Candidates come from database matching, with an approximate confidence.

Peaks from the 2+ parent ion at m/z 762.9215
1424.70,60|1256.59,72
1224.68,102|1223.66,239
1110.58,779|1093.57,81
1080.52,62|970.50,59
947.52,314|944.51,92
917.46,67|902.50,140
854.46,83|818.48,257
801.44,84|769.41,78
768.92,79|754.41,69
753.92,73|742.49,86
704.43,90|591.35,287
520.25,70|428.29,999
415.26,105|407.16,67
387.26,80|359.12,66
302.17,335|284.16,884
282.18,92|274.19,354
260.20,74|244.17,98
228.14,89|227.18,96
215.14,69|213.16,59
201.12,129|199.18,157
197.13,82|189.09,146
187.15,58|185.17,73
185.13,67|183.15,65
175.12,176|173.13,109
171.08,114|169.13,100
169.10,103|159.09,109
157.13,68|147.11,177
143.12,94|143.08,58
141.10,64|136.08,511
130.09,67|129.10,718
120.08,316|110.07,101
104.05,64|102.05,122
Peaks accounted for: 147.11 (y1 +K), 260.20 (y2 +L), 428.29 (y4 +PA), 591.35 (y5 +Y), 704.43 (y6 +L), 818.48 (y7 +N), 947.52 (y8 +E), 1110.58 (y9 +Y), 1223.66 (y10 +I), 189.09 (b2 +ST), 302.17 (b3 +L), 415.26 (b4 +I), 129.10 (y1-H2O), 130.09 (y1-NH3), 1093.57 (y9-NH3), 171.08 (b2-H2O), 284.16 (b3-H2O), 917.46 (b8-NH3), 1080.52 (b9-NH3), 387.26 (a4), 753.92 (p-H2O(2+)), 754.41 (p-NH3(2+)), 141.10 (int PA-CO), 157.13 (int AL-CO), 169.10 (int PA), 185.13 (int AL), 187.15 (int TL-CO), 197.13 (int TL-H2O), 199.18 (int LI-CO), 215.14 (int TL), 227.18 (int LI), 228.14 (int NL), 282.18 (int PAL), 407.16 (int YEN), 102.05 (immonium E), 136.08 (immonium Y)
Best hit: STLIYENLYPALK
Match confidence: 99%
Other possibilities: nothing close
Modifications: none
Monoisotopic mass: 1523.8235 Da
Mass error: +3.2 ppm
Share of listed intensity explained: 72%
Protein: UvrABC system protein A (uvrA, Q6LZA0)
Residues whose order the peaks leave open: S1-T2, P10-A11

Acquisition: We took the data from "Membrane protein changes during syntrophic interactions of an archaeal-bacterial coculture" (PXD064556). Organisms in this study: Nitratidesulfovibrio vulgaris str. Hildenborough and Methanococcus maripaludis S2. Experimental condition: treatment: monoculture; material: whole cells; medium: CCMA medium, anaerobic, 37 °C; time: stationary phase. Proteolysis was carried out with trypsin. Mass spectrometer Orbitrap Exploris 480, fragmentation HCD.